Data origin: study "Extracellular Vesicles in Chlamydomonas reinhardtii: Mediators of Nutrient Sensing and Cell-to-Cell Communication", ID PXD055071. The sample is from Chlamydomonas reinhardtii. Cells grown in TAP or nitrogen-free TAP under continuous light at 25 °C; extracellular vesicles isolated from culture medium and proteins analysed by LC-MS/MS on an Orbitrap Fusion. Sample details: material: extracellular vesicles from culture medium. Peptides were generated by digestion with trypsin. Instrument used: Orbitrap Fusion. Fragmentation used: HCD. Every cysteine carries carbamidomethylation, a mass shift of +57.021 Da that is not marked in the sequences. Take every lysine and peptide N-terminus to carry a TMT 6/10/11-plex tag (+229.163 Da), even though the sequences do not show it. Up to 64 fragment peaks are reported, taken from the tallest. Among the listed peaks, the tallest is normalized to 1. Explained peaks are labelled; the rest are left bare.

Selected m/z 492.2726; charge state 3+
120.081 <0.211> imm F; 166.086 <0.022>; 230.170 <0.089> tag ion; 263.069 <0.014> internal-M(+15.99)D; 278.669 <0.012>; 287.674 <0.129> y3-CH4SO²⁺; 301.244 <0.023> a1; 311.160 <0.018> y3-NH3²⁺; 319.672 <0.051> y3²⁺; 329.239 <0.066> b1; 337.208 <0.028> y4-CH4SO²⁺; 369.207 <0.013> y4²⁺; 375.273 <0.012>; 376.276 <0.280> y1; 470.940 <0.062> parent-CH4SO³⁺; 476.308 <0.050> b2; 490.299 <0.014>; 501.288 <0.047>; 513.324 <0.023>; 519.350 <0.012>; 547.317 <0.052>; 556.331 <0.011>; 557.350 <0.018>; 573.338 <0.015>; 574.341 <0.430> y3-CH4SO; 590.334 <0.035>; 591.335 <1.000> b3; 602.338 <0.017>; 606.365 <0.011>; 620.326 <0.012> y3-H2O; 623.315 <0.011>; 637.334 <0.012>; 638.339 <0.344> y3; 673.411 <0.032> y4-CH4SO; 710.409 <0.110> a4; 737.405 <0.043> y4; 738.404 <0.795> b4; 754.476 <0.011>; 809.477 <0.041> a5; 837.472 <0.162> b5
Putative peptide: VFDFVM(+15.99)DK
Assignment confidence: very strong
Molecular formula: C63[13C]8H109N11[15N]2O18S | Monoisotopic mass: 1473.7943 Da | Cleavages seen: 6 of 7 | Protein: Ion transport domain-containing protein (CHLRE_10g434600v5, A0A2K3DA34) | Protein positions: 647-654 | Protein's organism: Chlamydomonas reinhardtii | Measured neutral mass: 1473.796 Da